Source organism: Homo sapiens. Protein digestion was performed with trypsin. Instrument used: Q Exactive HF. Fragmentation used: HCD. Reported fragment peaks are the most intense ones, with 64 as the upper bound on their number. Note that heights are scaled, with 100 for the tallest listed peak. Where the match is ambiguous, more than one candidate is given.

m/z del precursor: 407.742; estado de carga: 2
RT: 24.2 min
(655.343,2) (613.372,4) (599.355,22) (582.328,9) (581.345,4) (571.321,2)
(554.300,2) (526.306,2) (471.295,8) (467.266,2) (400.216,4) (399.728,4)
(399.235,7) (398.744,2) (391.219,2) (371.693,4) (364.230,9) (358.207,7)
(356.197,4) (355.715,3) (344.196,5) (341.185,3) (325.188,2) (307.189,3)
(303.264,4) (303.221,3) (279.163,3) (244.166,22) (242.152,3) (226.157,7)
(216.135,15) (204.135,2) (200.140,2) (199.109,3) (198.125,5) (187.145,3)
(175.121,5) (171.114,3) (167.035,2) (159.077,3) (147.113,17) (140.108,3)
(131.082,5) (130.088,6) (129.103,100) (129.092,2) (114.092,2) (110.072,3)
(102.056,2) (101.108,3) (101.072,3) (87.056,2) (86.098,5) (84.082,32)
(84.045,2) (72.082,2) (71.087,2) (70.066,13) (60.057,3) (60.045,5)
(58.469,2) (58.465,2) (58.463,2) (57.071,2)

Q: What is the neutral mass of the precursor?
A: 813.469 Da = 2 × (m/z − 1.00728).

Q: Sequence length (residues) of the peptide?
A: 7 amino acid residues.

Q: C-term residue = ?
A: K (lysine).

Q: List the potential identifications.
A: SKQLNPK
Match probability: 99%
Lower-ranked matches: none found

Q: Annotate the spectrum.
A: y1 147.113 | y2 244.166 | y3 358.207 | y4 471.295 | y5 599.355 | y6²⁺ 364.230 | b2 216.135 | b3 344.196 | b5 571.321 | y1-H2O 129.103 | y1-NH3 130.088 | y2-H2O 226.157 | y3-NH3 341.185 | y5-NH3 582.328 | y6-NH3²⁺ 355.715 | b2-H2O 198.125 | b2-NH3 199.109 | b5-NH3 554.300 | a1 60.045 | prec-NH3²⁺ 399.235 | int(QL) 242.152 | int(LNP) 325.188 | int(QLN) 356.197 | imm. P 70.066 | imm. Q-NH3 84.045 | imm. K-NH3 84.082 | imm. L/I 86.098 | imm. N 87.056 | imm. Q 101.072 | imm. K 101.108

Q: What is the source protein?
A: Filamin-C (FLNC, Q14315), residues 270 to 276; number of other genes with the same peptide: 1.

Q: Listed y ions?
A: y1, y2, y3, y4, y5 and y6.

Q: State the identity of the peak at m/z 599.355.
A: Peak m/z 599.355 -> y5: the last 5 residues (QLNPK), charge 1+.